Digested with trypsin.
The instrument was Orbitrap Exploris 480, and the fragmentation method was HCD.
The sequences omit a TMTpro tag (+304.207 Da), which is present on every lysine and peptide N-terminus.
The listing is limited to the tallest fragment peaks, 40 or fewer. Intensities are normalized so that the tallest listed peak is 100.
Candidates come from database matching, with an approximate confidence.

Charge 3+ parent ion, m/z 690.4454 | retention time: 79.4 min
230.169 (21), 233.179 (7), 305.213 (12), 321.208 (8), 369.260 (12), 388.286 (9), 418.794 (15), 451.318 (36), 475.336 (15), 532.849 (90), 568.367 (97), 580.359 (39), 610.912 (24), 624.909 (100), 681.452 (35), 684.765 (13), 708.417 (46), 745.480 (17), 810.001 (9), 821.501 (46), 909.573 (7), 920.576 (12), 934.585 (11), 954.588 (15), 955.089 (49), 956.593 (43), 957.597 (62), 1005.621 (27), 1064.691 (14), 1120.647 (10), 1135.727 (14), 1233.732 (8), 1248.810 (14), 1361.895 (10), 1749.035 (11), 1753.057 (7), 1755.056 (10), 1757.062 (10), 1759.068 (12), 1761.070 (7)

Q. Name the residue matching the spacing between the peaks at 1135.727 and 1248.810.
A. The gap is 113.083, which matches leucine or isoleucine (L/I), residue mass 113.084.

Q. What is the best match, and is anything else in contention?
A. KVLDAIIQEK
How sure: 0.99
Next best: none close

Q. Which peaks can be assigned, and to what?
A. cleaved tag = 305.213, b1^2 = 369.260, b2^2 = 418.794, y1 = 451.318, b3^2 = 475.336, b4^2 = 532.849, b5^2 = 568.367, y2 = 580.359, b6^2 = 624.909, b7^2 = 681.452, parent-17^3 = 684.765, y3 = 708.417, b8^2 = 745.480, b9^2 = 810.001, y4 = 821.501, y5 = 934.585, y6 = 1005.621, b4 = 1064.691, y7 = 1120.647, b5 = 1135.727, y8 = 1233.732, b6 = 1248.810, b7 = 1361.895

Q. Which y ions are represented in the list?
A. y1, y2, y3, y4, y5, y6, y7 and y8.

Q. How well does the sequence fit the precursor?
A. Theoretical m/z 690.4432; mass error +3.2 ppm.